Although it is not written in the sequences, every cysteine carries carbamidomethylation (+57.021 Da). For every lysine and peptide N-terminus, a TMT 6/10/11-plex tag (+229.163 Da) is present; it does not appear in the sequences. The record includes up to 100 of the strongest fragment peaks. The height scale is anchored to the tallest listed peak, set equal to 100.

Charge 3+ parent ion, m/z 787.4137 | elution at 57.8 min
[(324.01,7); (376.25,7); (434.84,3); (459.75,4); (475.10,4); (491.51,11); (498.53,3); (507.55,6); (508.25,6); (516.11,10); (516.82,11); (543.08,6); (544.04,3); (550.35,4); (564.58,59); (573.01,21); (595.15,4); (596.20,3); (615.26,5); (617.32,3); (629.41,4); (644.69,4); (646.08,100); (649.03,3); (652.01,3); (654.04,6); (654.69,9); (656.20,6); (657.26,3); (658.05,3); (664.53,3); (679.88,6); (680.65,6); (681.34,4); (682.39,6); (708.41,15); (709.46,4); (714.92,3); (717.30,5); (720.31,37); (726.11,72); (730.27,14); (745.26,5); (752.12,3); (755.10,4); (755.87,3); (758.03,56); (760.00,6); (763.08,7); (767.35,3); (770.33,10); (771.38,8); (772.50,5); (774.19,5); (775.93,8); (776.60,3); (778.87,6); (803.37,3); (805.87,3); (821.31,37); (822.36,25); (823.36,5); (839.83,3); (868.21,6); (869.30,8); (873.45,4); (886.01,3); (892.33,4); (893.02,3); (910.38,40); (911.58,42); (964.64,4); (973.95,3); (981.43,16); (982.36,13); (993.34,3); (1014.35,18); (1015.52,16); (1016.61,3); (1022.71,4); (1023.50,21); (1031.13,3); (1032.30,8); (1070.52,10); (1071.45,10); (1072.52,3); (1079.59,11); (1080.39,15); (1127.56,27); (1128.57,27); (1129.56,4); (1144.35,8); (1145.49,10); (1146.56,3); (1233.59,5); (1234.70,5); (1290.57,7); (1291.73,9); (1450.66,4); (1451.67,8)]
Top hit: EAILNDEIYCPPETAVLLA
Conf.: probable
Other possibilities: none
Modified residues: only the fixed ones
Precursor error: +0.4 ppm
Matched intensity: 31%
Cleavage: one end was not made by the enzyme
Residues the ladder does not order: E1-I3, D6-E7, P11-V16, L18-A19
Peak labels: y9 = 910.38 | y10 = 1070.52 | y11 = 1233.59 | b3 = 543.08 | b4 = 656.20 | b5 = 770.33 | b7 = 1014.35 | b8 = 1127.56 | b9 = 1290.57 | b9++ = 646.08 | b10 = 1450.66 | b10++ = 726.11 | b16++ = 1023.50 | b17++ = 1079.59 | b4 iso1 = 657.26

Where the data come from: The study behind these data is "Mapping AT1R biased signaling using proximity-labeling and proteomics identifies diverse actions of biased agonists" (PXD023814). The origin of the sample is Homo sapiens. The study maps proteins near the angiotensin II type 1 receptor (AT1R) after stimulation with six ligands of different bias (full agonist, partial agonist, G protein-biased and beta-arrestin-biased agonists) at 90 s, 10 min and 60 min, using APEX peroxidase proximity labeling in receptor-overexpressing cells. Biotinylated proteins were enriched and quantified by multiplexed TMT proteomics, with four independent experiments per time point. Sample details: material: cells (streptavidin-enriched proximity-labeled proteins); genotype: doxycycline-inducible AT1R-APEX overexpression; extract: biotin-streptavidin enrichment; method: TMT multiplexed labeling, Orbitrap. The sample was digested using trypsin. Fragmentation by CID. The fragment scans are low resolution (about ±0.5 m/z).